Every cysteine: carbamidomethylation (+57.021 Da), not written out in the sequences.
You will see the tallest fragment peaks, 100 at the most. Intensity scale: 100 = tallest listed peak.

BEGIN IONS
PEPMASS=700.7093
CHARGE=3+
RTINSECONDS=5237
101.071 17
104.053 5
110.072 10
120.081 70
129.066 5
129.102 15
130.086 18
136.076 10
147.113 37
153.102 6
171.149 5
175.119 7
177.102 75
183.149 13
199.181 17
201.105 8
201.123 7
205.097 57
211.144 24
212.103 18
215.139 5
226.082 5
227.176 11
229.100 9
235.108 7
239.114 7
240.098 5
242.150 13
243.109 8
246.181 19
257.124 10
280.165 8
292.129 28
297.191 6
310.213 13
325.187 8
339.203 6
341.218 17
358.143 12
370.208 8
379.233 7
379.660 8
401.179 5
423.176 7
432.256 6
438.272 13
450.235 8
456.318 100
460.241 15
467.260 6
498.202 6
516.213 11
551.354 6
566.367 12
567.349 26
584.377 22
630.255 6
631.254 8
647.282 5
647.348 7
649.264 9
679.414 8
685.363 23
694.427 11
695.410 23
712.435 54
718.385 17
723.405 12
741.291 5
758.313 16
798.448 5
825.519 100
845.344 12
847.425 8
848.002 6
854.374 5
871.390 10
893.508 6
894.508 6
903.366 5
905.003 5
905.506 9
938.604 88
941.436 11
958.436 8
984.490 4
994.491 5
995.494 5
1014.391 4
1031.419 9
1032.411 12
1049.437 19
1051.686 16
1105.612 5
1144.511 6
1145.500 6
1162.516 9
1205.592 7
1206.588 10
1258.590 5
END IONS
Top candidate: GFSPMEGTNQLLLQQPLVK (confident, 99%)
Chemical formula: C94H154N24O28S; Matched intensity: 71%; Protein: Alpha-2-macroglobulin-like protein 1 (A2ML1, A8K2U0); Position in protein: 1374-1392; Order not fixed by the main ion series: G1-F2, P4-E6, G7-Q10, P16-L17
Peak identities:
m/z 147.113: y1
m/z 246.181: y2
m/z 456.318: y4
m/z 584.377: y5
m/z 712.435: y6
m/z 825.519: y7
m/z 938.604: y8
m/z 1051.686: y9
m/z 905.003: y16^2
m/z 205.097: b2
m/z 292.129: b3
m/z 649.264: b6
m/z 1049.437: b10
m/z 1162.516: b11
m/z 129.102: y1-H2O
m/z 130.086: y1-NH3
m/z 567.349: y5-NH3
m/z 695.410: y6-NH3
m/z 631.254: b6-H2O
m/z 903.366: b9-H2O
m/z 1031.419: b10-H2O
m/z 1032.411: b10-NH3
m/z 1144.511: b11-H2O
m/z 1145.500: b11-NH3
m/z 177.102: a2
m/z 183.149: int. PL-CO
m/z 199.181: int. LL-CO
m/z 201.105: int. PM-CO
m/z 211.144: int. PL
m/z 227.176: int. LL
m/z 229.100: int. PM
m/z 235.108: int. FS
m/z 242.150: int. QL
m/z 243.109: int. NQ
m/z 257.124: int. QQ
m/z 310.213: int. PLV
m/z 339.203: int. QPL
m/z 358.143: int. PME
m/z 370.208: int. LQQ
m/z 401.179: int. GTNQ
m/z 438.272: int. QPLV
m/z 467.260: int. LQQP
m/z 516.213: int. PMEGT
m/z 630.255: int. PMEGTN
m/z 101.071: Q immonium
m/z 104.053: M immonium
m/z 120.081: F immonium
m/z 905.506: y16^2 iso1

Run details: Species of origin: Homo sapiens. Conditions of this sample: material: saliva; clinical group: healthy; fraction: 4. Peptide fragmentation: HCD.